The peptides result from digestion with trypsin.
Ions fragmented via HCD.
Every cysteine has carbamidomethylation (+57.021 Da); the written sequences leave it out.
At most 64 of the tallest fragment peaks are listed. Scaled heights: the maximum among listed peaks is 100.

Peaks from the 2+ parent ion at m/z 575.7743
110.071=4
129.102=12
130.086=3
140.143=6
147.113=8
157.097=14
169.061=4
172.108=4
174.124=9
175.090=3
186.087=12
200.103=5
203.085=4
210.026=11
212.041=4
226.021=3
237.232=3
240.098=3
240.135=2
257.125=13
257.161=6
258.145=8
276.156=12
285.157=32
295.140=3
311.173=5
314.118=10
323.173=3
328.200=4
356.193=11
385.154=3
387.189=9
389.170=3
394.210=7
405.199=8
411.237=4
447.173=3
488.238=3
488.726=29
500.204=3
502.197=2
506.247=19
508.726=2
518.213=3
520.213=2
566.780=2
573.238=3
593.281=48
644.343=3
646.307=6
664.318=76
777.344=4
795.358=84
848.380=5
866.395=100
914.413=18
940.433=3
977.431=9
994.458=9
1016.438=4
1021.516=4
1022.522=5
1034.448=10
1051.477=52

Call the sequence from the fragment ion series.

Precursor m/z = 575.7743, charge = 2+, neutral mass = 1149.534 Da.

Series: y; read from: C-terminus; start: water plus a proton (19.018):
y1 147.113: +128.095 = K
y2 276.156: +129.043 = E
y3 405.199: +129.043 = E
y4 506.247: +101.048 = T
y5 593.281: +87.034 = S
y6 664.318: +71.037 = A
y7 795.358: +131.040 = M
y8 866.395: +71.037 = A
y9 994.458: +128.063 = Q
y10 1051.477: +57.019 = G
Last y ion to whole peptide (MH+): 99.06 = V

Beginning at a proton (1.007), read the b ions from the N-terminus:
b? 157.097: +156.090 = maybe R, or G + V; order not shown
b? 285.157: +128.060 = Q
b? 356.193: +71.036 = A

We match the spectrum to VGQAMASTEEK, calculated mass 1149.534 Da.

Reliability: 0.99
Annotated peaks: a2 = 129.102 | y1-17 = 130.086 | y1 = 147.113 | b2 = 157.097 | internal QA-28 = 172.108 | internal AM-28 = 175.090 | internal GQ = 186.087 | internal QA = 200.103 | internal AM = 203.085 | internal GQA = 257.125 | a3 = 257.161 | y2-18 = 258.145 | y2 = 276.156 | b3 = 285.157 | a4 = 328.200 | b4 = 356.193 | y3-18 = 387.189 | internal ASTE = 389.170 | y3 = 405.199 | internal STEE = 447.173 | y4-18 = 488.238 | y9-18(2+) = 488.726 | y4 = 506.247 | y5 = 593.281 | y6-18 = 646.307 | y6 = 664.318 | y7-18 = 777.344 | y7 = 795.358 | y8-18 = 848.380 | y8 = 866.395 | y9-17 = 977.431 | y9 = 994.458 | y10-17 = 1034.448 | y10 = 1051.477